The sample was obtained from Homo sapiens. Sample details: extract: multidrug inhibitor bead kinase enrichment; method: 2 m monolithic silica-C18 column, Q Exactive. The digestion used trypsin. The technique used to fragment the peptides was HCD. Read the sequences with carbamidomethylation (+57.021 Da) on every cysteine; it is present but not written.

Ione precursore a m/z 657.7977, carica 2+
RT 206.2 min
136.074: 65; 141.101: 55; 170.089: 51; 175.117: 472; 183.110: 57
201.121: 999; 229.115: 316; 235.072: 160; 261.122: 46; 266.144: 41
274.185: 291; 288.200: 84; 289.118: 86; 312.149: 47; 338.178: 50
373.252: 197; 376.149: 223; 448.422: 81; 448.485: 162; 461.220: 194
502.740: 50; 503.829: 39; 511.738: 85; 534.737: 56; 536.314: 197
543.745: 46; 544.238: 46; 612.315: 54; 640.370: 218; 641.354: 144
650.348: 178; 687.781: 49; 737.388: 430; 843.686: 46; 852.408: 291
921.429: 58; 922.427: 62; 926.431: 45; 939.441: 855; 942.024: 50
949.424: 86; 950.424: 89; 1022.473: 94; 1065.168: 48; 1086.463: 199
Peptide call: DIM(ox)SDSNYVVR 99%
Formula: C54H87N15O21S | Theoretical neutral mass: 1313.5922 Da | Explained intensity: 75% | Bonds covered: 9 of 10 | From protein: Receptor-type tyrosine-protein kinase FLT3 (FLT3, P36888) | Protein positions: 835-845 | Species: Homo sapiens | Precursor neutral mass: 1313.581 Da | Residues whose order the peaks leave open: D1-I2
Labelled peaks: 175.117 -> y1, 274.185 -> y2, 373.252 -> y3, 536.314 -> y4, 650.348 -> y5, 737.388 -> y6, 852.408 -> y7, 939.441 -> y8, 1086.463 -> y9, 543.745 -> y9(2+), 229.115 -> b2, 376.149 -> b3, 921.429 -> y8-H2O, 922.427 -> y8-NH3, 461.220 -> y8-H2O(2+), 1022.473 -> y9-CH4SO, 534.737 -> y9-H2O(2+), 201.121 -> a2, 235.072 -> internal M(ox)S, 261.122 -> internal IM(ox), 136.074 -> imm(Y)